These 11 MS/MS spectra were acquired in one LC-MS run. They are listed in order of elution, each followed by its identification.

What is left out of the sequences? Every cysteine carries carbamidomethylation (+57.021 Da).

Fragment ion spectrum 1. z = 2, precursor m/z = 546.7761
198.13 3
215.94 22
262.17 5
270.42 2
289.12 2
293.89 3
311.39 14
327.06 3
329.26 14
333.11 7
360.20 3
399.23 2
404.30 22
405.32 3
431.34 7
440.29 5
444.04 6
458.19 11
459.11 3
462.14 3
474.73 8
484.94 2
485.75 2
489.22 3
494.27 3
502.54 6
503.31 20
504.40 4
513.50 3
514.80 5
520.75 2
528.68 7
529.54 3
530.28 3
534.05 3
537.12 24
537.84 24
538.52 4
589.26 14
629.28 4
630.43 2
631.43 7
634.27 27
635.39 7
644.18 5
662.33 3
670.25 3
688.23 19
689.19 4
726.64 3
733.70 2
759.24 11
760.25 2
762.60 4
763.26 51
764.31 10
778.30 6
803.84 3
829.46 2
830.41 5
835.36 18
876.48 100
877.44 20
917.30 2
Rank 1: SGIGM[Oxidation]SIAANR 99%
Formula: C43H77N15O16S; Bonds covered: 7 of 10; Organism: Akkermansia muciniphila; Neutral mass: 1091.538 Da; Order taken from the database: G2-I3, S6-I7, N10-R11
What each peak is: 289.12 is y2+, 360.20 is y3+, 431.34 is y4+, 462.14 is b5+, 503.31 is y10++, 537.84 is parent-H2O++, 631.43 is y6+, 634.27 is a7+, 662.33 is b7+, 778.30 is y7+, 835.36 is y8+

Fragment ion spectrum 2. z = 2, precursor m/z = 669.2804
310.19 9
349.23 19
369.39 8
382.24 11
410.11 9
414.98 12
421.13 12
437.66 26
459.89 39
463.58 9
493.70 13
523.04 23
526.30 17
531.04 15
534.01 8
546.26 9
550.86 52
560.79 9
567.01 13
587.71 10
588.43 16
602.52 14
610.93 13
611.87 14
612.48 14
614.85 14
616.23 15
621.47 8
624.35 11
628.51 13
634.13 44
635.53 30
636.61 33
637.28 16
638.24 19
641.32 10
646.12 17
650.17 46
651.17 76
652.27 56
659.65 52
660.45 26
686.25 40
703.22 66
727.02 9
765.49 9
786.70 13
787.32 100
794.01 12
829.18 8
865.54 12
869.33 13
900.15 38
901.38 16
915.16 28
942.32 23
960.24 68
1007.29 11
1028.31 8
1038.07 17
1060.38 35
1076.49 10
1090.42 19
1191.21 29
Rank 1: GGYCITCTDYK 99%
Formula: C56H84N14O20S2; Bonds covered: 7 of 10; Organism: Akkermansia muciniphila; Neutral mass: 1336.546 Da; Order taken from the database: G1-Y3, T8-D9
What each peak is: 310.19 is y2+, 410.11 is a4+, 526.30 is y4+, 534.01 is b5-NH3+, 550.86 is b5+, 634.13 is b6-H2O+, 686.25 is y5+, 787.32 is y6+, 900.15 is y7+, 1028.31 is b9+, 1060.38 is y8+, 1191.21 is b10+

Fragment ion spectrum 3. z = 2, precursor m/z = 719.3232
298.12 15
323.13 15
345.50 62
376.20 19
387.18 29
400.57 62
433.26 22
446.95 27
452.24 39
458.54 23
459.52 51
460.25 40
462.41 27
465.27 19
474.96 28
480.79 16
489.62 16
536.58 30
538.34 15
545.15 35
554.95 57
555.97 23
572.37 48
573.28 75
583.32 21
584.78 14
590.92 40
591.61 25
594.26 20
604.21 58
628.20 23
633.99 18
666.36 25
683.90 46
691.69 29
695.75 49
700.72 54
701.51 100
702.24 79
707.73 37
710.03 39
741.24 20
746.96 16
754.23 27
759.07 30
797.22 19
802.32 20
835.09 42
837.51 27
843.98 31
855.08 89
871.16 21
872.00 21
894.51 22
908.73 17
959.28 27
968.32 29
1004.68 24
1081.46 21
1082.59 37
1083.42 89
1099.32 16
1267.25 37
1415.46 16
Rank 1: AVLADITCDCDGK 99%
Formula: C57H96N16O23S2; Bonds covered: 6 of 12; Organism: Akkermansia muciniphila; Neutral mass: 1436.632 Da; Order taken from the database: A1-V2, L3-A4, C8-D9, C10-K13
What each peak is: 583.32 is b6+, 633.99 is y11++, 683.90 is y12++ or b7+, 710.03 is parent-H2O++, 754.23 is y6+, 855.08 is y7+, 959.28 is b9+, 968.32 is y8+, 1083.42 is y9+, 1267.25 is y11+

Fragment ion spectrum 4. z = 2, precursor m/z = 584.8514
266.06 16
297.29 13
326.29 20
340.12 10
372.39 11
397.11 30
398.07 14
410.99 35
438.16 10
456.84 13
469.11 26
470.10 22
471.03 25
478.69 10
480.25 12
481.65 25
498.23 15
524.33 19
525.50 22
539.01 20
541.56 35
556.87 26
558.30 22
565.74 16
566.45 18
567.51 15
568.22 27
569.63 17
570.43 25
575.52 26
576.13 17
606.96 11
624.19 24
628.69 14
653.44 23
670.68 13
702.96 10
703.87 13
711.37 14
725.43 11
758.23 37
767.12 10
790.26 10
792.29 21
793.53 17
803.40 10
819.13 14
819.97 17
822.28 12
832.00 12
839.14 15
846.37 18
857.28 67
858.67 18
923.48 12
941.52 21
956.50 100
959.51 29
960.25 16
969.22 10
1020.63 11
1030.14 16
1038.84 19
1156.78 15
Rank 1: LVVVSPDVGGVK 90%
Formula: C53H93N13O16; Bonds covered: 5 of 11; Organism: Akkermansia muciniphila; Neutral mass: 1167.688 Da; Order taken from the database: L1-V2, P6-G10, V11-K12
What each peak is: 410.99 is b4+, 478.69 is y10++, 480.25 is b5-H2O+, 498.23 is b5+, 758.23 is y8+, 857.28 is y9+, 923.48 is b10+, 956.50 is y10+

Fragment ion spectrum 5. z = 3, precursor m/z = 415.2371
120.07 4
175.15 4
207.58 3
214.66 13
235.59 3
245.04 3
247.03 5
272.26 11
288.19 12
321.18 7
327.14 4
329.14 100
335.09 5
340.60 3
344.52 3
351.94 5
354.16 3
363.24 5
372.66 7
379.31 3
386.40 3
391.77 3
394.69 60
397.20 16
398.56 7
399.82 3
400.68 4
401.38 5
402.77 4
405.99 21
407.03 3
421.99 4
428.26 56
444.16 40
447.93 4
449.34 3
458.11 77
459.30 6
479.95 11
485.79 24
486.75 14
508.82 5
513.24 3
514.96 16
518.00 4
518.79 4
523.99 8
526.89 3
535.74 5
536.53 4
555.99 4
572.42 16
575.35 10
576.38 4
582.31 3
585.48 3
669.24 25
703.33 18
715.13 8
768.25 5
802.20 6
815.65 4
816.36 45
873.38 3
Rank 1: LAHAYLFVGPR 99%
Formula: C60H90N16O13; Bonds covered: 5 of 10; Organism: Akkermansia muciniphila; Neutral mass: 1242.689 Da; Order taken from the database: L1-L6
What each peak is: 120.07 is immonium F, 175.15 is y1+, 214.66 is y4++, 272.26 is y2+, 288.19 is y5++, 329.14 is y3+, 428.26 is y4+, 458.11 is b8++, 575.35 is y5+, 576.38 is y5+ iso1, 669.24 is b6+, 816.36 is b7+

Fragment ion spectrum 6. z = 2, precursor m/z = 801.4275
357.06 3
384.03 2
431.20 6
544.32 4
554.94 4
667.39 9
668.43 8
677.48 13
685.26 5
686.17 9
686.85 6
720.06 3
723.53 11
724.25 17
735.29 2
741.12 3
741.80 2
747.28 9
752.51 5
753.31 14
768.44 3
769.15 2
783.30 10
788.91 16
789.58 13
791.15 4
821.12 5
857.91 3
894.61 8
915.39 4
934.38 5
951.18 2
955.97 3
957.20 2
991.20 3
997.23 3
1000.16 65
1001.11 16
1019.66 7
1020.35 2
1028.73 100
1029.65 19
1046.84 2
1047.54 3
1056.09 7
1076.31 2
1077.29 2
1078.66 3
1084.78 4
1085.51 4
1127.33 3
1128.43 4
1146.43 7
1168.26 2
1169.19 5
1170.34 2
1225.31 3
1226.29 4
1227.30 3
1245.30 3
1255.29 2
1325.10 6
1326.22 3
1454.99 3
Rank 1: NEIVVLDVDGGSGTVK 90%
Formula: C68H116N18O26; Bonds covered: 5 of 15; Organism: Akkermansia muciniphila; Neutral mass: 1600.840 Da; Order taken from the database: N1-I3, V8-K16
What each peak is: 357.06 is b3+, 783.30 is b7+, 934.38 is y10+, 1047.54 is y11+, 1128.43 is y12-H2O+, 1146.43 is y12+

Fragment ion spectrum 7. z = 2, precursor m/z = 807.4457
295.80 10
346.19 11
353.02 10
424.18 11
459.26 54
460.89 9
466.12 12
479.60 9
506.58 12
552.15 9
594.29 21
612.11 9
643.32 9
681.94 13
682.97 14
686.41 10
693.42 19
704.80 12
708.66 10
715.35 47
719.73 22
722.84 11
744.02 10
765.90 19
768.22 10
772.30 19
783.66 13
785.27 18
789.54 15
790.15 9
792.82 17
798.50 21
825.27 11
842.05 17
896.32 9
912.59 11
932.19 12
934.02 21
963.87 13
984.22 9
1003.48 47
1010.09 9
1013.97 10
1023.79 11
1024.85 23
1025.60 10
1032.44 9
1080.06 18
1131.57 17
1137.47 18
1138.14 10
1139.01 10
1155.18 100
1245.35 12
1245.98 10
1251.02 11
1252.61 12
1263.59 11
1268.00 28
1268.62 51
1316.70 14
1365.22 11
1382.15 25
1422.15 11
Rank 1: ALLANQACSLILNGR 99%
Formula: C68H120N22O21S; Bonds covered: 7 of 14; Organism: Akkermansia muciniphila; Neutral mass: 1612.877 Da; Order taken from the database: A1-L2, A4-N5, A7-C8, S9-I11, N13-R15
What each peak is: 346.19 is y3+, 459.26 is y4+, 466.12 is b5-NH3+, 594.29 is b6-NH3+, 715.35 is y13++, 772.30 is y7+, 798.50 is parent-H2O++, 825.27 is b8-NH3+, 1003.48 is y9+, 1131.57 is y10+, 1137.47 is b11-H2O+, 1268.62 is b12+, 1316.70 is y12+

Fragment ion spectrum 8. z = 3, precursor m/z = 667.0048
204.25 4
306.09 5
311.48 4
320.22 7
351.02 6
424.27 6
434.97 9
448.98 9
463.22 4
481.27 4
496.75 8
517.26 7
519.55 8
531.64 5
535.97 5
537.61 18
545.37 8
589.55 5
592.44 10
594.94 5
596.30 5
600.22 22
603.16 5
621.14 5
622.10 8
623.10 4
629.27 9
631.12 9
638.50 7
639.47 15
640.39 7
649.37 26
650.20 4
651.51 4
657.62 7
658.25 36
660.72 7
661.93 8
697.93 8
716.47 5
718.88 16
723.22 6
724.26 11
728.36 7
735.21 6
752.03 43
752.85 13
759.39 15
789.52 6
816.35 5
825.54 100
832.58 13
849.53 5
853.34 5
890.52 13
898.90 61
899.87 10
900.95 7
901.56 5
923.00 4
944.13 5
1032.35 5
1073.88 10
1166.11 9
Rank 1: AMFFGLGSDGTVGANKDAIK 90%
Formula: C88H139N23O28S; Bonds covered: 8 of 19; Organism: Akkermansia muciniphila; Neutral mass: 1997.993 Da; Order taken from the database: A1-M2, G5-G7, G10-V12, A14-K20
What each peak is: 537.61 is y11++, 592.44 is b12++, 594.94 is y12++, 629.27 is y13-H2O++, 638.50 is y13++, 649.37 is b6-H2O+, 650.20 is b6-H2O+ iso1, 658.25 is y14-H2O++ or y14-NH3++, 724.26 is b7+, 752.03 is y16++, 759.39 is y7+, 825.54 is y17++, 898.90 is y18++

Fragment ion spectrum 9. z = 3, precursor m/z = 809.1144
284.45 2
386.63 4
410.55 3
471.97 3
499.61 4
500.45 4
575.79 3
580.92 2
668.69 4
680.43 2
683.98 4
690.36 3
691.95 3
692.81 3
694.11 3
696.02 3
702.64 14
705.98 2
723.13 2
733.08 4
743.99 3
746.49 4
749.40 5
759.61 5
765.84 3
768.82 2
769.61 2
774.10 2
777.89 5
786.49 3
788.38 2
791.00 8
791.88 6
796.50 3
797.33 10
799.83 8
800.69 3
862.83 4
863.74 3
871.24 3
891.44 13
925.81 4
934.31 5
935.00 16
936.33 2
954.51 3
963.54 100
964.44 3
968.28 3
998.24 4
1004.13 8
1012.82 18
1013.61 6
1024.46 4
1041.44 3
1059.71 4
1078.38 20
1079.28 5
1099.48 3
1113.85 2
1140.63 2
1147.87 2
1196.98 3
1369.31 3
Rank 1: IGVMVGSGIGGLGTLESQHATLLSK 90%
Formula: C105H181N29O34S; Bonds covered: 8 of 24; Organism: Akkermansia muciniphila; Neutral mass: 2424.321 Da; Order taken from the database: I1-V3, G8-G10, G13-K25
What each peak is: 749.40 is y14++, 777.89 is y15++, 796.50 is b9-H2O+, 797.33 is y16-H2O++ or b9-NH3+, 891.44 is y18++, 935.00 is y19++, 963.54 is y20++, 1012.82 is y21++, 1041.44 is b12+, 1078.38 is y22++

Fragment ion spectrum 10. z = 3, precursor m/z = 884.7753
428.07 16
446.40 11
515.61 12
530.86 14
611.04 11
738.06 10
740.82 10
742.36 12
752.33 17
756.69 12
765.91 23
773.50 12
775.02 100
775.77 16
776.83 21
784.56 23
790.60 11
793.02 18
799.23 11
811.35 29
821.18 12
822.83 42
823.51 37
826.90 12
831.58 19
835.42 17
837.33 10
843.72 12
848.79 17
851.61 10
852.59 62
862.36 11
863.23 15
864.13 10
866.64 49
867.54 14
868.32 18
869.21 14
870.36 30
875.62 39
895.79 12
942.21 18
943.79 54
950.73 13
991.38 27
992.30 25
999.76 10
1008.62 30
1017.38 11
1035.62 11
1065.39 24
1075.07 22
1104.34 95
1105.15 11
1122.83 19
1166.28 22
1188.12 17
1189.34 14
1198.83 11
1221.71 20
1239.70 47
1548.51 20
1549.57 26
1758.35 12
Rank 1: AADPHGVMLVIPSDQLIQDQDSFR 90%
Formula: C115H182N32O38S; Bonds covered: 9 of 23; Organism: Akkermansia muciniphila; Neutral mass: 2651.304 Da; Order taken from the database: A1-D3, P4-V10, P12-L16, I17-Q18, D19-Q20
What each peak is: 775.02 is y13++, 799.23 is y21+++, 822.83 is b16++, 831.58 is y14++ or y22-H2O+++, 870.36 is b17-H2O++, 943.79 is b18++, 991.38 is b10+, 1065.39 is b20++, 1104.34 is b11+, 1105.15 is b11+ iso1, 1122.83 is b21++, 1166.28 is b22++, 1239.70 is b23++, 1548.51 is y13+

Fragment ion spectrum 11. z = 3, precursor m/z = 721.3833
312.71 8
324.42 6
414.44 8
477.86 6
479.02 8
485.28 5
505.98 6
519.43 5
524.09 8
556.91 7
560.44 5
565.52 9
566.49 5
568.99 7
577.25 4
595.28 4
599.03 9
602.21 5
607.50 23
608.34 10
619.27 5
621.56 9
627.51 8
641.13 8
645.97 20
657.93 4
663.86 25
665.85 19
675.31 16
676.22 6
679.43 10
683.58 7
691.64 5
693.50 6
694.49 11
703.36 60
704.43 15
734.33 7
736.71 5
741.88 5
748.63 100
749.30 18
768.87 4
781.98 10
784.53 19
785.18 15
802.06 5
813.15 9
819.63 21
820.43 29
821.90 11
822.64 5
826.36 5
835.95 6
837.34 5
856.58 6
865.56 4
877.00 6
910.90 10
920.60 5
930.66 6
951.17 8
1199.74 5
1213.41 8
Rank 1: [Gln->pyro-Glu]-QLVSIAAGLIPFLEHDDANR 90%
Formula: C97H152N26O30; Bonds covered: 5 of 19; Organism: Akkermansia muciniphila; Neutral mass: 2161.128 Da; Order taken from the database: Q1-A6, G8-L9, P11-F12, L13-R20
What each peak is: 485.28 is y8++, 577.25 is b6-H2O+, 595.28 is b6+, 607.50 is y10++, 663.86 is y11++, 748.63 is y13++, 784.53 is y14++, 1213.41 is y10+

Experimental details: The sample comes from Akkermansia muciniphila ATCC BAA-835. The study asks whether Akkermansia muciniphila can grow on human milk and degrade human milk oligosaccharides using its mucin-degrading enzymes. Label-free proteomics compared cells grown in basal medium with purified mucin (15 h) against cells grown with 10% human milk (48 h), with 4 biological replicates each and each gel lane cut into three slices. Cell pellets lysed in SDS/DTT buffer by sonication; 40 µg protein run on a Bis-Tris gel, each lane cut into 3 slices, in-gel trypsin digestion; nLC-MS/MS on LTQ-Orbitrap XL, MaxQuant label-free quantification. The sample: strain: Muc T (ATCC BAA-835); material: cells; genotype: wild type; medium: basal medium with 0.5% purified mucin; time: 15 h. Digestion: trypsin. Peptides were fragmented with CID. Fragment masses are of low resolution, good to about 0.5 m/z.